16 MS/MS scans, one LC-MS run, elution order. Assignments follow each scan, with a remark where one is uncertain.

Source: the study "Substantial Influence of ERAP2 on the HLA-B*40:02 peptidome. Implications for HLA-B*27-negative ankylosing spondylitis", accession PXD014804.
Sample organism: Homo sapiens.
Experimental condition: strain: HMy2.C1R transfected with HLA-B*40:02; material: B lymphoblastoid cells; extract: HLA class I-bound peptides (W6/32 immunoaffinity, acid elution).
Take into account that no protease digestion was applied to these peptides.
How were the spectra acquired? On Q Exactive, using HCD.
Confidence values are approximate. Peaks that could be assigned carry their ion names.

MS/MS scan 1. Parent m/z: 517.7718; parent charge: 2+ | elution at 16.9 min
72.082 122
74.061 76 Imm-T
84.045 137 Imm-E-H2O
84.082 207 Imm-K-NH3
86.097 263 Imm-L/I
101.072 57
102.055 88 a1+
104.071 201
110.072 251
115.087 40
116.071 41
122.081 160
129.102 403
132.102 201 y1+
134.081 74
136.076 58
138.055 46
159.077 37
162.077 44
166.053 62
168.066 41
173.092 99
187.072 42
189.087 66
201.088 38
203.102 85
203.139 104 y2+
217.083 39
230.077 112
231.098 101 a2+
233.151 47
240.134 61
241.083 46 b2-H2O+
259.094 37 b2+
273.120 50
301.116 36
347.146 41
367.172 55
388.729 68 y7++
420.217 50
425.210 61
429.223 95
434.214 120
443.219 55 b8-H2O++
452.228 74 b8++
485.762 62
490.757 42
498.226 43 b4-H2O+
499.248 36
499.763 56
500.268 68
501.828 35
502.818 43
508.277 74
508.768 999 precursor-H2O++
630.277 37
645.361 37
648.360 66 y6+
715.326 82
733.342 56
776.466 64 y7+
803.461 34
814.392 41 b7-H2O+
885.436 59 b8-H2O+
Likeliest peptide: EEKEKSTAL - likely, 65%

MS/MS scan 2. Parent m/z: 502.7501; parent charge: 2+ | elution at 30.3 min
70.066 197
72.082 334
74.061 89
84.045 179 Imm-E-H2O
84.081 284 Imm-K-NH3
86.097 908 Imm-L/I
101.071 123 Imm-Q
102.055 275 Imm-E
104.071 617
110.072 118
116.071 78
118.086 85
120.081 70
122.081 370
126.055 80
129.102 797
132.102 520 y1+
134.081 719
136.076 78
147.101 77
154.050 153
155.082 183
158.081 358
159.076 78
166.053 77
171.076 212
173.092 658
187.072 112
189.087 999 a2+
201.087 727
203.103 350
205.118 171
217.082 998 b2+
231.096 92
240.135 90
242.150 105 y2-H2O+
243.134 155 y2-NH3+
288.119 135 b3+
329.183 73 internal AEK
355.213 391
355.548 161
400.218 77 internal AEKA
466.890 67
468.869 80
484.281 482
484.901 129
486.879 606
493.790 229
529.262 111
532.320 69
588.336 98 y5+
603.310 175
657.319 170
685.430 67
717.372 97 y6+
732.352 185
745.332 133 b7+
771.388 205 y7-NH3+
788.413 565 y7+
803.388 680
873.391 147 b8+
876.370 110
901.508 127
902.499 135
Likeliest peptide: SEAEKAEQI - very likely, 90%
Monoisotopic mass: 1003.4822 Da
Mass error: +3.4 ppm
Bonds covered: 5 of 8

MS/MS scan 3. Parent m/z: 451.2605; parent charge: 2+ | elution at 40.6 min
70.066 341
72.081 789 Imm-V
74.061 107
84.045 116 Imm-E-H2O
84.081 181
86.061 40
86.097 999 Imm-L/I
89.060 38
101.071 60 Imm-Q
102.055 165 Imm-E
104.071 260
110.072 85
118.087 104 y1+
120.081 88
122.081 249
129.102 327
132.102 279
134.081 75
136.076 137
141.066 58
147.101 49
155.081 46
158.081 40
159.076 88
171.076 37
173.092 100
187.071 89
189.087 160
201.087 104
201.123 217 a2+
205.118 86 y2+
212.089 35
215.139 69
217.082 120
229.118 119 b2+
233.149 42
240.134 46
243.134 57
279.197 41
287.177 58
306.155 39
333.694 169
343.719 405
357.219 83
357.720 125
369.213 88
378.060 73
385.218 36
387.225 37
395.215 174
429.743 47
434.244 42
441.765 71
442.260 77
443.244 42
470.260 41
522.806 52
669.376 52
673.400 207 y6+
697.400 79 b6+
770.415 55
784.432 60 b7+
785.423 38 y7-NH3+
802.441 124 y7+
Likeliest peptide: VEARLQSV - toss-up, 55%

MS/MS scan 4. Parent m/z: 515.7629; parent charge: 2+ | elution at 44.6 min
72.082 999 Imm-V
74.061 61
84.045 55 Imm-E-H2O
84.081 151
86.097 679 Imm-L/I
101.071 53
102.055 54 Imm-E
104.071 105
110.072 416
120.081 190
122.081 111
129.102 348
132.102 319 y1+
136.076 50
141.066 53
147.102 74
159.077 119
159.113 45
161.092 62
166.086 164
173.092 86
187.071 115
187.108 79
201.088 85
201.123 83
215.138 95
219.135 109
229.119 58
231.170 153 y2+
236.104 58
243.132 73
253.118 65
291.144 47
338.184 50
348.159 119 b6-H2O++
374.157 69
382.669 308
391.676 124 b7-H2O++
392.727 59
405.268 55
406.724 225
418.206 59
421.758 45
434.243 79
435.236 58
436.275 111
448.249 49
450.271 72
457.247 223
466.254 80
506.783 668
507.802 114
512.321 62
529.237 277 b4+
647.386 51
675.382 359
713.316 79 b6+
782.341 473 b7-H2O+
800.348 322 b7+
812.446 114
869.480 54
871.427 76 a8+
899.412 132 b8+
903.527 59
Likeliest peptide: REENPSSVL - likely, 75%

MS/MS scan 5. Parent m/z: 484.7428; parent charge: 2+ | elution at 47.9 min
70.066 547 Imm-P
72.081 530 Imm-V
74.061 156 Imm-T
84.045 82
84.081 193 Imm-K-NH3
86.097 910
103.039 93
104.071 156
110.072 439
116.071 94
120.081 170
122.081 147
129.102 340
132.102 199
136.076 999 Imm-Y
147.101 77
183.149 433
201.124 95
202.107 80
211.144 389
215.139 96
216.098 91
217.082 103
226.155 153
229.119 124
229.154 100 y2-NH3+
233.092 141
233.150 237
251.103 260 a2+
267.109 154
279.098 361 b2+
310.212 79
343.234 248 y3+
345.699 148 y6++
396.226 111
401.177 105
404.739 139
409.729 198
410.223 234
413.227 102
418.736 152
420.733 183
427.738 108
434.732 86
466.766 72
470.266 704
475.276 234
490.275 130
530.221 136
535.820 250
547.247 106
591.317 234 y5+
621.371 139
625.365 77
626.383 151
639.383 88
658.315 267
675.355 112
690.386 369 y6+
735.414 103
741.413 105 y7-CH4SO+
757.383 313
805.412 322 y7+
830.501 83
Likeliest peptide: YDVTM[Oxidation]PKV - very likely, 90%
Monoisotopic mass: 967.4685 Da
Mass error: +2.7 ppm
Bonds covered: 4 of 7

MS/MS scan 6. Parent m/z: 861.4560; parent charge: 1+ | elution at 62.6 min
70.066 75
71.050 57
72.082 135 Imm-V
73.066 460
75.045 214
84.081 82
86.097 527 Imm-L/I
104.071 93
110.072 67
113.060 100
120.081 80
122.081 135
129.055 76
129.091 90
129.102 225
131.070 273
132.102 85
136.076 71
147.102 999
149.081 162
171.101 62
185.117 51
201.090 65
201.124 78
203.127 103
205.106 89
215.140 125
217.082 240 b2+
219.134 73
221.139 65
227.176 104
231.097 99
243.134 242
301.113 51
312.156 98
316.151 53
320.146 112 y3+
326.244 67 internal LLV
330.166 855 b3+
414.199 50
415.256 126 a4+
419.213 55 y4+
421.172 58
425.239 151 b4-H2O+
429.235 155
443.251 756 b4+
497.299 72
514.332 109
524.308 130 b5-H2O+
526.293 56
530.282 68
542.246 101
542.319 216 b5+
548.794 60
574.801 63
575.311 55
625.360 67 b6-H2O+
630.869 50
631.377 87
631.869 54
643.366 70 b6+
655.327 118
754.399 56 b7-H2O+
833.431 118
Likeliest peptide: SELLVTEA - very likely, 85%
Monoisotopic mass: 860.4491 Da
Mass error: -0.5 ppm
Bonds covered: 5 of 7

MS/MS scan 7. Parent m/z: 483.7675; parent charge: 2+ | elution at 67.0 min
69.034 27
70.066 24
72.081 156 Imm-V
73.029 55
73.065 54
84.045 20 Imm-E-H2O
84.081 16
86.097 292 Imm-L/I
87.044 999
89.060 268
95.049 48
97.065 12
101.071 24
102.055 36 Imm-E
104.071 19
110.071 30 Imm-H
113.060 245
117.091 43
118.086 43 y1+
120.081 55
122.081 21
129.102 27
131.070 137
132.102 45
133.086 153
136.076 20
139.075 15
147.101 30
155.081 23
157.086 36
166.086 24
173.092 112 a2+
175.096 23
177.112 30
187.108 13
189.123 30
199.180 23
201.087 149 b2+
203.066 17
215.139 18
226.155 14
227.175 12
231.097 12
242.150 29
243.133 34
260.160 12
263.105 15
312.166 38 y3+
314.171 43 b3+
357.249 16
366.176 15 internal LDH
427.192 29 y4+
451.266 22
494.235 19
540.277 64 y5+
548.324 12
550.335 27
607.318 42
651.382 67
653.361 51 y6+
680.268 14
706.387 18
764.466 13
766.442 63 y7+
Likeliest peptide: AELLLDHGV - near certain, 98%
Monoisotopic mass: 965.5182 Da
Mass error: +2.3 ppm
Bonds covered: 6 of 8

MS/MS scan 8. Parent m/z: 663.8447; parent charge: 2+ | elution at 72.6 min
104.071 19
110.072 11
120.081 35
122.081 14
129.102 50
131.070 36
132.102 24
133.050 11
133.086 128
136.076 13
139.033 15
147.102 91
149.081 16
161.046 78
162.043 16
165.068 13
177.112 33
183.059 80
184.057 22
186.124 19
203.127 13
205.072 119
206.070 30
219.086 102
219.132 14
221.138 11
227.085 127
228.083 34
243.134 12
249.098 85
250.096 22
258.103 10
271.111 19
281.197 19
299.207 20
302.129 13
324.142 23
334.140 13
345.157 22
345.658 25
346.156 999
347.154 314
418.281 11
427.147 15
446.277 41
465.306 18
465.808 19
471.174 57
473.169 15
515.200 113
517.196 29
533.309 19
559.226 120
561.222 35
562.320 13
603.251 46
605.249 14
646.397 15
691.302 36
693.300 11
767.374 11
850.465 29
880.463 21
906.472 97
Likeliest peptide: unidentified

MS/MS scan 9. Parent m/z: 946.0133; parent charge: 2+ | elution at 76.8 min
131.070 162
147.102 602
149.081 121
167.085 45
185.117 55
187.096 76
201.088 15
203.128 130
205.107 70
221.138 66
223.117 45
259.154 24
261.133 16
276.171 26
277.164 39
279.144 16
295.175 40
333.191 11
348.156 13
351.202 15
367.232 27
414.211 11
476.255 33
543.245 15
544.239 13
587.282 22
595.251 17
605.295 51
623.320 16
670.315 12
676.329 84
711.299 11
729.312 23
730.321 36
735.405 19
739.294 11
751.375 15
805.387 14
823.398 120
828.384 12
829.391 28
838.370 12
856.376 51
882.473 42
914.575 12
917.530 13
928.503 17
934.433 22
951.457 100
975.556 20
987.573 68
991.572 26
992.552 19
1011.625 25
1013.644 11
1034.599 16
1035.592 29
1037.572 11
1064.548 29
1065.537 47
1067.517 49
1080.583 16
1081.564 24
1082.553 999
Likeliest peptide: no confident match

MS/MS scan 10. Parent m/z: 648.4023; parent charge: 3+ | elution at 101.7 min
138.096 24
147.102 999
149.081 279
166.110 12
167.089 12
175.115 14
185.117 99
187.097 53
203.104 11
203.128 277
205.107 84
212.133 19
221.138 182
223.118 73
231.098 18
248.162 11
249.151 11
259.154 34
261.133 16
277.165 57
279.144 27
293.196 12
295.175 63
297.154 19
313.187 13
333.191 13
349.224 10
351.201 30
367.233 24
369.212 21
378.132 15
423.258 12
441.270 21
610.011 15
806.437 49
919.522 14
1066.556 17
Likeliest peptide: no peptide assigned

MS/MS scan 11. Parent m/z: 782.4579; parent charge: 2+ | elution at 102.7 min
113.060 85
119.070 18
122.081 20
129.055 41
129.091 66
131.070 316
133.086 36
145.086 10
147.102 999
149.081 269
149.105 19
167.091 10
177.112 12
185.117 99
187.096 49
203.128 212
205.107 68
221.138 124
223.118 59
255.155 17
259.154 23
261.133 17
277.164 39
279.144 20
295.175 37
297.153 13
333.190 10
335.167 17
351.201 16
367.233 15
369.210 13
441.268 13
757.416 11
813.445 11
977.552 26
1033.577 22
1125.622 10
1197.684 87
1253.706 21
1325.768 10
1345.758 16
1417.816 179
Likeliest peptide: none found

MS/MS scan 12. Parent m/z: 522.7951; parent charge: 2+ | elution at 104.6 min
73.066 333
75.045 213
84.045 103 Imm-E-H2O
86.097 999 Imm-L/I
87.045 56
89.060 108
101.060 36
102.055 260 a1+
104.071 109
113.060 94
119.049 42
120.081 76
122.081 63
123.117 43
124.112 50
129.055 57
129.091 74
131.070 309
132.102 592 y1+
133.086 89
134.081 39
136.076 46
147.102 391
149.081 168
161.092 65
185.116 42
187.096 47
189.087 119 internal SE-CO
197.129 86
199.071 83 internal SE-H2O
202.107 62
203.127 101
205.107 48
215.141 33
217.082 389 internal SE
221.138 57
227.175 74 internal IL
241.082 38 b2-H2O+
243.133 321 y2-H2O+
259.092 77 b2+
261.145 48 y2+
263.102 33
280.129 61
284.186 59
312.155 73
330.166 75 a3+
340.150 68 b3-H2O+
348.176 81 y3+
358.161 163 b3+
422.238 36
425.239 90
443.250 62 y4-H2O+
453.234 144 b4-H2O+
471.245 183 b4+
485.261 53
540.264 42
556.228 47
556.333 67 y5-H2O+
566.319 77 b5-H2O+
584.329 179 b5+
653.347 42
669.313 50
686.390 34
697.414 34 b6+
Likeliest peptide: EEVILLSEL - near certain, 99%
Monoisotopic mass: 1043.5750 Da
Mass error: +0.6 ppm
Bonds covered: 7 of 8

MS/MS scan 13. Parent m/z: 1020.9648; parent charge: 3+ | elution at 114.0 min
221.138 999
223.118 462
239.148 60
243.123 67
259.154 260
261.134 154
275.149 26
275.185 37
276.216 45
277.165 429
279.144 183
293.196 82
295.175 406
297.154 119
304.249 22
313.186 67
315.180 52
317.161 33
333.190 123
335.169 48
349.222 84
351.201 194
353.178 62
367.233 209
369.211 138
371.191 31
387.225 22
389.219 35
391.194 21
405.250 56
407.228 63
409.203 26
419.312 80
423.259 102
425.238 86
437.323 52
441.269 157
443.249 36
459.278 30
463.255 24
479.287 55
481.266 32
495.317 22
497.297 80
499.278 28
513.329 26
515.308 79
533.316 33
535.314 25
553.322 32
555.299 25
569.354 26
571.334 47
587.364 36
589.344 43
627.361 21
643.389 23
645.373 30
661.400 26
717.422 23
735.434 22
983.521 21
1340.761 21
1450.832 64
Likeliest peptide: unassigned

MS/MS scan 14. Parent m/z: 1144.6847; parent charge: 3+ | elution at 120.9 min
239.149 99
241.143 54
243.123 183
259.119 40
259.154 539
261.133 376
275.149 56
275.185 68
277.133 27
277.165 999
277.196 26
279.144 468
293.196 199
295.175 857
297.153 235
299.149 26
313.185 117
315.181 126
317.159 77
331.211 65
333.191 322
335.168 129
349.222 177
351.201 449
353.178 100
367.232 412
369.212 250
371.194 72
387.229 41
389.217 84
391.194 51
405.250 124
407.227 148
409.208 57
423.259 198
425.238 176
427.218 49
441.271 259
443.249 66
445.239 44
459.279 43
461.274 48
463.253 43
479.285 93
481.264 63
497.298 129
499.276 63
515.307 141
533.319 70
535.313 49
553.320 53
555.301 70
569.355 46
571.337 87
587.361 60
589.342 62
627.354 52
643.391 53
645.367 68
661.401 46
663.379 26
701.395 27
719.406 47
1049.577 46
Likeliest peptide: unknown

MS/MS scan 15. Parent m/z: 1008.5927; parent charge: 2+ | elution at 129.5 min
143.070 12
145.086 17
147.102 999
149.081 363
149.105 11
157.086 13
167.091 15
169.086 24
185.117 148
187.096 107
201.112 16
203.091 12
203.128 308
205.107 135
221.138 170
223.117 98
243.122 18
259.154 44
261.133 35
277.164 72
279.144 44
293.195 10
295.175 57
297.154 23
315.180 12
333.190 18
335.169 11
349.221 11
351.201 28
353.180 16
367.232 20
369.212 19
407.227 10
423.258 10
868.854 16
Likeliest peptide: unknown

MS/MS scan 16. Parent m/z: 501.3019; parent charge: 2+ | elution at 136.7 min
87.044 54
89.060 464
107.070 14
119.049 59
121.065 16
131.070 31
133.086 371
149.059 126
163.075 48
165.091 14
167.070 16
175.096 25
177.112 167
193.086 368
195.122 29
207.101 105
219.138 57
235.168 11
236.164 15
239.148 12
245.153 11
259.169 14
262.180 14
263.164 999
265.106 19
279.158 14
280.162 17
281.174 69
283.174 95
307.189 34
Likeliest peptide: no peptide assigned